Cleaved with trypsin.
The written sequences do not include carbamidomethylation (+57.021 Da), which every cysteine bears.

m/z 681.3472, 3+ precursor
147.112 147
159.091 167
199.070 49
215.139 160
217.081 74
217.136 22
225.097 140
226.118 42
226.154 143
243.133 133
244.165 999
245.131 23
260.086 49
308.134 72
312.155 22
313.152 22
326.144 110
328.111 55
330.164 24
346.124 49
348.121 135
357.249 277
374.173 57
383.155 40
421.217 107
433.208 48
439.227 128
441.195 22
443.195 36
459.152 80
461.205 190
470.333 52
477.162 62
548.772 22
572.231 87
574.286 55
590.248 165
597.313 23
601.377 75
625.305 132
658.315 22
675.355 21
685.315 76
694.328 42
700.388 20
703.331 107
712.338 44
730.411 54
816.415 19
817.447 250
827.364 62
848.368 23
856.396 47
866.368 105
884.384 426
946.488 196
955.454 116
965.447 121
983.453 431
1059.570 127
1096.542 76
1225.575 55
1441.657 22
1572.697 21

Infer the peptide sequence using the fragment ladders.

With m/z 681.3472 and charge 3+, the precursor has a neutral mass of 2041.020 Da.

Beginning at water plus a proton (19.018), read the y ions from the C-terminus:
y1 147.112: +128.094 = K
y2 244.165: +97.053 = P
y3 357.249: +113.084 = L/I
y4 470.333: +113.084 = L/I
y5 601.377: +131.044 = M
y6 730.411: +129.034 = E
y7 817.447: +87.036 = S
y8 946.488: +129.041 = E
y9 1059.570: +113.082 = L/I
From the last y ion to the intact peptide (MH+): 982.46 = residues not identified by this step

We read the b series from the N-terminus, starting from a proton (1.007):
b2 225.097: +224.090 = a gap that could be H + S
b3 326.144: +101.047 = T
b4 439.227: +113.083 = L/I
b5 625.305: +186.078 = W
b6 712.338: +87.033 = S
b7 827.364: +115.026 = tentatively D
b8 884.384: +57.020 = G
b9 983.453: +99.069 = V
b10 1096.542: +113.089 = L/I
b11 1225.575: +129.033 = E
b13 1441.657: +216.082 = a gap that could be D + T, or E + S
b14 1572.697: +131.040 = M

These steps get as far as [224.090]TLWS[115.026]GVLESEMLLPK, leaving the gaps open. Mass does not tell L from I, so L stands for either.

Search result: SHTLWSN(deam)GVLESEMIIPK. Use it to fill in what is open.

Gap 224.090 -> SH (224.091)
Gap 115.026 -> N(deam) (115.027)
The peptide's calculated mass is 2041.019 Da.

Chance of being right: 99%
Peaks accounted for: y(1) (147.112), y(2) (244.165), y(3) (357.249), y(4) (470.333), y(5) (601.377), y(6) (730.411), y(7) (817.447), y(8) (946.488), y(9) (1059.570), b(2) (225.097), b(3) (326.144), b(4) (439.227), b(5) (625.305), b(6) (712.338), b(7) (827.364), b(8) (884.384), b(9) (983.453), b(10) (1096.542), b(10)^2+ (548.772), b(11) (1225.575), b(13) (1441.657), b(14) (1572.697), y(2)-H2O (226.154), b(3)-H2O (308.134), b(4)-H2O (421.217), b(6)-H2O (694.328), b(8)-H2O (866.368), b(9)-H2O (965.447), a(5) (597.313), a(8) (856.396), a(9) (955.454), int. ES-H2O (199.070), int. TL (215.139), int. ES (217.081), int. MI-CO (217.136), int. LE (243.133), int. MI (245.131), int. SN(deam)G (260.086), int. LES-H2O (312.155), int. ESE-H2O (328.111), int. LES (330.164), int. ESE (346.124), int. SEM (348.121), int. EMI (374.173), int. SEMI (461.205), int. ESEM (477.162), imm. W (159.091)